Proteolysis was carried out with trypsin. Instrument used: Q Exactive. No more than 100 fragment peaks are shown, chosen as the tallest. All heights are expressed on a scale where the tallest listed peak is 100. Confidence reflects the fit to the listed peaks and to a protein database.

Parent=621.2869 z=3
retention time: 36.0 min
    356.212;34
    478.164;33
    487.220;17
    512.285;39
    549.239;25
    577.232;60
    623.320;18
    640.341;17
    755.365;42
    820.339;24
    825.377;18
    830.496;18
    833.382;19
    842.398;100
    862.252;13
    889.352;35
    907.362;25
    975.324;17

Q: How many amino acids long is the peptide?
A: It has 17 residues.

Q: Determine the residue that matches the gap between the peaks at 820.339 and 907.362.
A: Observed 87.023, residue mass 87.032, matched to serine (S).

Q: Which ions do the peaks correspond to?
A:
512.285: y5
640.341: y6
755.365: y7
842.398: y8
478.164: b4
577.232: b5
820.339: b7
907.362: b8
623.320: y6-NH3
825.377: y8-NH3
889.352: b8-H2O
549.239: a5

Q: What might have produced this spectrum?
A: M(+15.99)QSDVWGSISDQGVVTH, probability 0.99

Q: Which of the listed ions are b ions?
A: b4, b5, b7 and b8.

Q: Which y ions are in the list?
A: y5, y6, y7 and y8.

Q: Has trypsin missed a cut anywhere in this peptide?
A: No.